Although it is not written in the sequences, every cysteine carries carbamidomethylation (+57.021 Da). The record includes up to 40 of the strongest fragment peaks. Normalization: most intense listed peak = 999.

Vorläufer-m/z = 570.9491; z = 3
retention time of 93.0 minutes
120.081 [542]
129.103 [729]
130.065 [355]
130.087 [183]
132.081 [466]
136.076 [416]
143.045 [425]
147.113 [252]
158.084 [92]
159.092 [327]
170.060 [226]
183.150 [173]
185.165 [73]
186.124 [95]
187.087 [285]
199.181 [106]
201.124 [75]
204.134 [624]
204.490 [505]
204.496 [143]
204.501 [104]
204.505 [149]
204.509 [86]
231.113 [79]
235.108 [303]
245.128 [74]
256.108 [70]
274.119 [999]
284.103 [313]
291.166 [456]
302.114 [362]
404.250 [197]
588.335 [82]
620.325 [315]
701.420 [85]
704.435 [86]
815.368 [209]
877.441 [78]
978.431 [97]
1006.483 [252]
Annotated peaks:
147.113  y1
204.134  y2
291.166  y3
404.250  y4
620.325  y6
302.114  b2
815.368  b6
978.431  b7
129.103  y1-H2O
130.087  y1-NH3
186.124  y2-H2O
284.103  b2-H2O
274.119  a2
201.124  int. LS
136.076  imm(Y)
159.092  imm(W)
Proposed peptides:
1. DWELRDYLSELSGK (confidence 99%)
Formula: C76H115N19O26
Calculated mass: 1709.8261 Da
Explained intensity: 54%
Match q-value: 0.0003
Neutral mass: 1709.825 Da

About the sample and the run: For digestion, trypsin was used. Which instrument? Q Exactive.